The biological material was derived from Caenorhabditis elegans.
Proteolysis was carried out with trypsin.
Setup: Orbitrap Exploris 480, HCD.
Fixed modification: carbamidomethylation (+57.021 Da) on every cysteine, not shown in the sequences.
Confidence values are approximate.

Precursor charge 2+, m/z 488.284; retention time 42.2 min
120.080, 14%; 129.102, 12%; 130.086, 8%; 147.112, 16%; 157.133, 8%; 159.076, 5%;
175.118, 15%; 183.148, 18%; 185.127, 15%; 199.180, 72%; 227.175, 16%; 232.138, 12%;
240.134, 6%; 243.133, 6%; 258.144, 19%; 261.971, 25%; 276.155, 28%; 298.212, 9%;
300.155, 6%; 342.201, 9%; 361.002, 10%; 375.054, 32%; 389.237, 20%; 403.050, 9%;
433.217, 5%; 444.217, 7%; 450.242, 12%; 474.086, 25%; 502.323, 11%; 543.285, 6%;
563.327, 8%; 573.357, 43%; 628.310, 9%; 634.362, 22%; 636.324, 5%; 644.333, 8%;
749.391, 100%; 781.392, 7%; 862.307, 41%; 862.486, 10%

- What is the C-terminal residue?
  It is arginine (R).

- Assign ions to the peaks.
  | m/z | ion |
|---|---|
| 175.118 | y1 |
| 450.242 | y3 |
| 563.327 | y4 |
| 634.362 | y5 |
| 749.391 | y6 |
| 227.175 | b2 |
| 342.201 | b3 |
| 433.217 | y3-NH3 |
| 199.180 | a2 |
| 157.133 | int AI-CO |
| 185.127 | int AI |
| 300.155 | int IDA |
| 120.080 | F immonium |

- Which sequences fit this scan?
  LIDAIFQR
Certainty: 99%

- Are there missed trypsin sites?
  Count: 0.